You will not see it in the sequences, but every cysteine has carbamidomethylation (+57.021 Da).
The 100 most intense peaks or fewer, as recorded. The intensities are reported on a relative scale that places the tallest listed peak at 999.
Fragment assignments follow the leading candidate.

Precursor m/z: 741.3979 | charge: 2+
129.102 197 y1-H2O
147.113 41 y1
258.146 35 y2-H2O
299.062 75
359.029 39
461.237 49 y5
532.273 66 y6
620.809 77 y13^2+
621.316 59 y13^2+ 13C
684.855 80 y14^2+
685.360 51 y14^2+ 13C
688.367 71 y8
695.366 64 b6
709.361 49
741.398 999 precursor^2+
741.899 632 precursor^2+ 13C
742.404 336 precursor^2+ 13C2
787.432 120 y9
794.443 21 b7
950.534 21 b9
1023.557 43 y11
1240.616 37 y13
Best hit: IKGCHVVGVAGGAEK
Assignment confidence: high
Modifications: only the fixed ones
Calculated monoisotopic mass: 1480.7820 Da
Precursor error: -0.5 ppm
Share of listed intensity explained: 95%
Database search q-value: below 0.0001
Source protein: NADPH-dependent curcumin/dihydrocurcumin reductase (curA, Q88K17)
Residues: 172-186
Species: Pseudomonas putida
Order taken from the database: G3-C4, H5-V6, G8-V9, G11-E14

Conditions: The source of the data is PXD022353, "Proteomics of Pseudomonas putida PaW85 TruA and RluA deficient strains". The biological source of the sample is Pseudomonas putida KT2440. Sample details: strain: PaW85 (KT2440 isogenic); material: whole cells; genotype: wild type; medium: M9 glucose + casamino acids; time: mid-log phase. The digestion used trypsin. Tandem mass spectra were obtained on LTQ Orbitrap XL.